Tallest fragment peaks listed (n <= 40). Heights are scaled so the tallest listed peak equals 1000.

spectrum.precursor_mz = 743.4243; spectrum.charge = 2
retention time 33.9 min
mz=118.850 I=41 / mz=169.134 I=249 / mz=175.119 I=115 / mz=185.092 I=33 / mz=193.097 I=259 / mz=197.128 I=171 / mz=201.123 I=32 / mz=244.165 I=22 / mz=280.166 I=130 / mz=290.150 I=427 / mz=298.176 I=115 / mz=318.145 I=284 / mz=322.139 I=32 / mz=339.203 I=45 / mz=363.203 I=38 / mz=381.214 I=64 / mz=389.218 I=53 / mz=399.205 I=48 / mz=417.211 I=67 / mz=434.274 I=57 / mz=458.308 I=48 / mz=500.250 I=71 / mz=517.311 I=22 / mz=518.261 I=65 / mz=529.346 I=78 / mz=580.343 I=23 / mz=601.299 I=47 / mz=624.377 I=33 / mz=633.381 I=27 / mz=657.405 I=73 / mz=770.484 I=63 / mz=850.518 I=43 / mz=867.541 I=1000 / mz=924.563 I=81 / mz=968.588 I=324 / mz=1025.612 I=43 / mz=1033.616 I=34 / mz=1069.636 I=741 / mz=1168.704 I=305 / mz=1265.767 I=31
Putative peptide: (+57.02)-YPVTTPLQAGLLR
Conf.: favoured
Other contenders: none
Observed mass: 1484.834 Da
Labelled peaks:
  175.12 y1
  458.31 y4
  529.35 y5
  657.41 y6
  770.48 y7
  867.54 y8
  434.27 y8²⁺
  968.59 y9
  1069.64 y10
  1168.70 y11
  1265.77 y12
  633.38 y12²⁺
  318.15 b2
  417.21 b3
  518.26 b4
  850.52 y8-NH3
  624.38 y12-H2O²⁺
  399.21 b3-H2O
  500.25 b4-H2O
  601.30 b5-H2O
  193.10 a1
  290.15 a2
  389.22 a3
  169.13 PV-CO internal
  197.13 PV internal
  201.12 VT internal
  280.17 PVT-H2O internal
  298.18 PVT internal
  339.20 PLQ internal
  580.34 PLQAGL internal

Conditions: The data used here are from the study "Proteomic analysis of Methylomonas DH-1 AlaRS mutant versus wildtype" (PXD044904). Source organism: Methylomonas sp. The sample: strain: DH-1; material: cells; medium: nitrate mineral salts medium with 20% methane. The digestion used trypsin. Measured on Q Exactive Plus (HCD).